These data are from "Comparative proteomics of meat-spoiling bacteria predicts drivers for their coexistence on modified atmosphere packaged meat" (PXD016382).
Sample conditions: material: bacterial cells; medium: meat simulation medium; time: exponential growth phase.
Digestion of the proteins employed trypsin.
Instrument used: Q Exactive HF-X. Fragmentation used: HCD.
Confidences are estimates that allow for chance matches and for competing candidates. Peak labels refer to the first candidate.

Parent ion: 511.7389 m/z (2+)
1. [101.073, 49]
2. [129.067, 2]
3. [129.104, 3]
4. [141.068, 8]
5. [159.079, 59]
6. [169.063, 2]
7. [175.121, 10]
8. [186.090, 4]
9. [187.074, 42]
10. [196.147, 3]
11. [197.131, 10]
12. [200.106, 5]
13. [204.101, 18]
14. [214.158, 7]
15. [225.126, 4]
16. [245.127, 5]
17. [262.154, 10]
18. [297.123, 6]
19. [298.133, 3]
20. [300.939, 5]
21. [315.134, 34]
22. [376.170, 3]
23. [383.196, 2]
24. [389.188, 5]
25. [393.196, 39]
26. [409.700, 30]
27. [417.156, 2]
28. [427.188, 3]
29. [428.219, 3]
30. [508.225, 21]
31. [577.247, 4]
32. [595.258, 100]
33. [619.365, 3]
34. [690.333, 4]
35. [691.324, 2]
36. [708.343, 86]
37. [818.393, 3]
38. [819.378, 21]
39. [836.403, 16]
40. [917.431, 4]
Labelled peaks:
175.121: y1 +R
262.154: y2 +S
393.196: y3 +M
508.225: y4 +D
595.258: y5 +S
298.133: y5^2+
708.343: y6 +L
836.403: y7 +Q
187.074: b2 +DA
315.134: b3 +Q
428.219: b4 +L
245.127: y2-NH3
376.170: y3-NH3
577.247: y5-H2O
690.333: y6-H2O
818.393: y7-H2O
819.378: y7-NH3
409.700: y7-H2O^2+
169.063: b2-H2O
297.123: b3-H2O
159.079: a2
200.106: AQ internal
101.073: imm(Q)
Likeliest peptide: DAQLSDMSR
Confidence: very high, 99%
Alternatives: none
Explained intensity: 87% | Organism: Leuconostoc gelidum | Measured neutral mass: 1021.463 Da | Order not fixed by the main ion series: D1-A2